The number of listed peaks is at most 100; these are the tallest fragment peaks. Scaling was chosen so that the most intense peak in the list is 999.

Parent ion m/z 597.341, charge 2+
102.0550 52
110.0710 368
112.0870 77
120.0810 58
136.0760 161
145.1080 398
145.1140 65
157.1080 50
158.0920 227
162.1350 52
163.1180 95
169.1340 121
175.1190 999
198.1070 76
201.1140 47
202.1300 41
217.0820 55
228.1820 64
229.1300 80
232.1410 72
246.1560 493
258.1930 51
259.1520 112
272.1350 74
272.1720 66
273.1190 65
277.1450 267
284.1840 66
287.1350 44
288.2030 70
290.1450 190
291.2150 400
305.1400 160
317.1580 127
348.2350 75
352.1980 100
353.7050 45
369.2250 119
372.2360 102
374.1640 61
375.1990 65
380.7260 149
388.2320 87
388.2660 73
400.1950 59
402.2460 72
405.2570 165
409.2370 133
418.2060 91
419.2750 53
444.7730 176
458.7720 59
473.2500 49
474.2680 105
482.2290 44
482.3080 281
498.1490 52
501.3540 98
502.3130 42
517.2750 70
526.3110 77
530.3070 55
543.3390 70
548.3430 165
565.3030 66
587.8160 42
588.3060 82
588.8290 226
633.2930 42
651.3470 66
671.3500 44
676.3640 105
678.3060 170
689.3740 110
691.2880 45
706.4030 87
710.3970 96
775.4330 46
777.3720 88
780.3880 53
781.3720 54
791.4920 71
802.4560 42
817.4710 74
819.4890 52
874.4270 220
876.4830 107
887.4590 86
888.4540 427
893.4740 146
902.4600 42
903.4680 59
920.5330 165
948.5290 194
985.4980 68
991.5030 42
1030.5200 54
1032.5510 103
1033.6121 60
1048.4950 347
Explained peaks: 175.12 = y1; 246.16 = y2; 375.20 = y3; 651.35 = y5; 780.39 = y6; 893.47 = y7; 543.34 = b3; 706.40 = b4; 353.71 = b4++; 819.49 = b5; 948.53 = b6; 157.11 = y1-H2O; 158.09 = y1-NH3; 229.13 = y2-NH3; 526.31 = b3-NH3; 689.37 = b4-NH3; 802.46 = b5-NH3; 791.49 = a5; 920.53 = a6; 588.83 = parent-NH3++; 102.06 = imm. E; 112.09 = imm. R-NH3; 136.08 = imm. Y; 145.11 = intact tag
Candidates, best first:
#1 (itraq4)-RIEYIEAR (very strong, 99%)
Molecular formula: C50[13C]3H88N15[15N]O15
Monoisotopic mass: 1192.6686 Da
Share of listed intensity explained: 34%
Bond coverage: 7 of 7
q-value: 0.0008
From protein: Protein BRICK1 (Brk1, Q91VR8)
Position in protein: 60-67
Measured neutral mass: 1192.667 Da
Order not shown by the fragments: none

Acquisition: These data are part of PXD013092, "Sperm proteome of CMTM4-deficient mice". The sample material stems from Mus musculus. Sample conditions: material: sperm; itraq mix: Cmtm4 knockout and wild type. Cleavage enzyme: trypsin. Acquisition was done on Q Exactive.